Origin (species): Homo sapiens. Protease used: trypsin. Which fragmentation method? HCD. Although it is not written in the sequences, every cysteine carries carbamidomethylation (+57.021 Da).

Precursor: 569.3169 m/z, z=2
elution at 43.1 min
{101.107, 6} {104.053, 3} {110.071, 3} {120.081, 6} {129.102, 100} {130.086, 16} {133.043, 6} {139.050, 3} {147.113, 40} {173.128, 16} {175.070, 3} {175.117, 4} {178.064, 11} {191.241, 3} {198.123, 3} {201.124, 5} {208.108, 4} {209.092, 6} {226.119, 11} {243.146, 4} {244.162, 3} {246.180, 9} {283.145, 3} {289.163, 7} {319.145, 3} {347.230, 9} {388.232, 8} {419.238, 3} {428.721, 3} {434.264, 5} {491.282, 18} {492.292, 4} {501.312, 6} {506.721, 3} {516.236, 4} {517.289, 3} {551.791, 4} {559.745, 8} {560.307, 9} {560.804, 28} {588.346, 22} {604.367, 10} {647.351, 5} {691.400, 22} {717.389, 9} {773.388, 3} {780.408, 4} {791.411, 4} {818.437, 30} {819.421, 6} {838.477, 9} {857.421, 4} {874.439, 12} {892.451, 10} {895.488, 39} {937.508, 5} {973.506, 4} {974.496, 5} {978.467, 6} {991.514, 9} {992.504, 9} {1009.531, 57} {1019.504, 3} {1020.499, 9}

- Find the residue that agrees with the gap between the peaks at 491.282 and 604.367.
  They sit 113.085 apart, and that matches leucine or isoleucine (L/I) (residue mass 113.084).

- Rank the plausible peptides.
  - KNGFSLGSTVK - firm

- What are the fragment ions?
  147.113 → y(1)
246.180 → y(2)
347.230 → y(3)
434.264 → y(4)
491.282 → y(5)
604.367 → y(6)
691.400 → y(7)
838.477 → y(8)
895.488 → y(9)
1009.531 → y(10)
243.146 → b(2)
647.351 → b(6)
791.411 → b(8)
892.451 → b(9)
991.514 → b(10)
129.102 → y(1)-H2O
130.086 → y(1)-NH3
992.504 → y(10)-NH3
226.119 → b(2)-NH3
283.145 → b(3)-NH3
773.388 → b(8)-H2O
874.439 → b(9)-H2O
973.506 → b(10)-H2O
974.496 → b(10)-NH3
101.107 → a(1)
560.307 → parent-H2O(2+)
560.804 → parent-NH3(2+)
173.128 → int SL-CO
201.124 → int SL
120.081 → imm(F)

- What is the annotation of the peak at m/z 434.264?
  m/z 434.264 is assigned as y(4), that is, the last 4 residues (STVK), charge 1+.

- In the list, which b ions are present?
  b2, b6, b8, b9 and b10.

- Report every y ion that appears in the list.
  y1, y2, y3, y4, y5, y6, y7, y8, y9 and y10.